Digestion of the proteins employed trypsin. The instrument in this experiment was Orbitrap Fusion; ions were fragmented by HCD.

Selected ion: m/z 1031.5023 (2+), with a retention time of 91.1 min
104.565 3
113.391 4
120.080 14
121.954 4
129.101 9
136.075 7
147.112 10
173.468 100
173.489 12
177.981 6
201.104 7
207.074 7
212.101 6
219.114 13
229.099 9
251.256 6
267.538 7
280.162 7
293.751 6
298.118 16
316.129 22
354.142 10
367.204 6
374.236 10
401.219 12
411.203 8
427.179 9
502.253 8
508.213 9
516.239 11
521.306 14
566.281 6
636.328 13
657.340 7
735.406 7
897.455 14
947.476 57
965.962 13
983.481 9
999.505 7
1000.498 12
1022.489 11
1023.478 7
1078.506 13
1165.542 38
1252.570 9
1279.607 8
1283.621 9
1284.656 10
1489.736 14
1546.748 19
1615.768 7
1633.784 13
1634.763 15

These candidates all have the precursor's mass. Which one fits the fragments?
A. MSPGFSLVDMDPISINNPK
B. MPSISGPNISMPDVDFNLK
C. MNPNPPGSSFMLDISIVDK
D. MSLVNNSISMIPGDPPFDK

Result: B, MPSISGPNISMPDVDFNLK. How many b and y ions match? 2 for A, 15 for B, 1 for C and 1 for D.

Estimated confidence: very high
Peak annotations: 120.080 -> Imm-F; 129.101 -> y1-H2O; 147.112 -> y1; 201.104 -> a2; 212.101 -> int. PN; 229.099 -> b2; 298.118 -> b3-H2O; 316.129 -> b3; 374.236 -> y3; 411.203 -> b4-H2O; 427.179 -> int. PDVD; 516.239 -> b5; 521.306 -> y4; 636.328 -> y5; 735.406 -> y6; 897.455 -> b9; 947.476 -> y8; 965.962 -> y18(2+); 1022.489 -> p-H2O(2+); 1078.506 -> y9; 1165.542 -> y10; 1489.736 -> y13; 1546.748 -> y14; 1615.768 -> y15-H2O; 1633.784 -> y15